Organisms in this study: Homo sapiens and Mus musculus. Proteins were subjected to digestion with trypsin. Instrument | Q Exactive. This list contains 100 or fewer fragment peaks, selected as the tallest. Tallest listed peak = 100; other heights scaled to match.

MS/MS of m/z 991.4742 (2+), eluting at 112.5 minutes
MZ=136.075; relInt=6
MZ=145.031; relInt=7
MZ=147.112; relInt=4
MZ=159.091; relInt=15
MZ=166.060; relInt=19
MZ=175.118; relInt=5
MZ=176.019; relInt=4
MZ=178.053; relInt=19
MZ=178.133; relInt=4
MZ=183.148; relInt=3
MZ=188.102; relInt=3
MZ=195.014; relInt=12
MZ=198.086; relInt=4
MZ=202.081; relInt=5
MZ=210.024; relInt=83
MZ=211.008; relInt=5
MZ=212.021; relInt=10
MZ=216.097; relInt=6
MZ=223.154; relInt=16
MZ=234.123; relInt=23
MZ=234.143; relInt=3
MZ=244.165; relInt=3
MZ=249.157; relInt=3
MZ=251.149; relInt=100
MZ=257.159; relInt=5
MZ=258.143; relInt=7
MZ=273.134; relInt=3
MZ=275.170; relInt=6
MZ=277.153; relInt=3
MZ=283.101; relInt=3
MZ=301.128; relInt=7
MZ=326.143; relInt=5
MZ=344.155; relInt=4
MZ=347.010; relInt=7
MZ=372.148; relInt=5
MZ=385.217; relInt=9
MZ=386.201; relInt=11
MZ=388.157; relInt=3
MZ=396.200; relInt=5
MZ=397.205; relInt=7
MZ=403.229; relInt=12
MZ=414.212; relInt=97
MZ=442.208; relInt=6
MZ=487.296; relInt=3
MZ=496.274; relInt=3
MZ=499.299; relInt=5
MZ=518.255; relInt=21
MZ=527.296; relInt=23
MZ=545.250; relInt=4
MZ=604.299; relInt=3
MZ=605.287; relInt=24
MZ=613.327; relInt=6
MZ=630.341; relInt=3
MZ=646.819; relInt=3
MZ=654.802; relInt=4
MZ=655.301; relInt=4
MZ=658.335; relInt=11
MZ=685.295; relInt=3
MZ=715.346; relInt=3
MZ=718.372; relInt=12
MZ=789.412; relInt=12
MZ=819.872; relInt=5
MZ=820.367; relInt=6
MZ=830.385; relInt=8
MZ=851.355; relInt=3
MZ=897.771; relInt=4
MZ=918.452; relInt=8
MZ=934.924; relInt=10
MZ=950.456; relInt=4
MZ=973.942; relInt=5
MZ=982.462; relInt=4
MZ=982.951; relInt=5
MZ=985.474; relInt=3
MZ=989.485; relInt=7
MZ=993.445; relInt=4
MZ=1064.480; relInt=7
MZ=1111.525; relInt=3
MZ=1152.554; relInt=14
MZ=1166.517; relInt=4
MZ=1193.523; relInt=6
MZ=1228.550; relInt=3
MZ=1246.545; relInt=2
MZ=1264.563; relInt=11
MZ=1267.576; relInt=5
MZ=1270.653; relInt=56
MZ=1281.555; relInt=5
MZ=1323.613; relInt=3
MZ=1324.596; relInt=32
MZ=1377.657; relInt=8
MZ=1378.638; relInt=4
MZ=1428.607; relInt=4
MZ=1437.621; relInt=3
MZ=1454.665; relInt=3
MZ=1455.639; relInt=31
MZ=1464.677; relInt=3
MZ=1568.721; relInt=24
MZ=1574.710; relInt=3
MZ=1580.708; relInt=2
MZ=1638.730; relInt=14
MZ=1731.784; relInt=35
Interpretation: LHYIMGDYAEALSN[+0.9840]QQK (confidence 99%)
Modifications: deamidation on N14 | Elemental formula: C87H132N22O29S | Calculated monoisotopic mass: 1980.9251 Da | Mass error: +4.4 ppm | Intensity explained: 60% | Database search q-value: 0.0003 | Residues whose order the peaks leave open: none
Peak annotations: imm(Y) = 136.075 | y1 = 147.112 | a2 = 223.154 | internal YI-CO = 249.157 | b2 = 251.149 | y2-H2O = 257.159 | y2-NH3 = 258.143 | internal HY-CO = 273.134 | y2 = 275.170 | internal YI = 277.153 | internal HY = 301.128 | internal N[+0.9840]QQ = 372.148 | y3-H2O = 385.217 | y3-NH3 = 386.201 | b3-H2O = 396.200 | y3 = 403.229 | b3 = 414.212 | a4 = 499.299 | y4 = 518.255 | b4 = 527.296 | internal HYIM = 545.250 | y5 = 605.287 | a5 = 630.341 | b5 = 658.335 | y6 = 718.372 | y7 = 789.412 | b7 = 830.385 | y8 = 918.452 | y16^2+ = 934.924 | prec-H2O^2+ = 982.462 | prec-NH3^2+ = 982.951 | y9 = 989.485 | b8 = 993.445 | b9 = 1064.480 | y10 = 1152.554 | b10 = 1193.523 | b11-H2O = 1246.545 | b11 = 1264.563 | y11 = 1267.576 | y12 = 1324.596 | b12 = 1377.657 | y13-H2O = 1437.621 | y13 = 1455.639 | b13 = 1464.677 | y14 = 1568.721 | y15 = 1731.784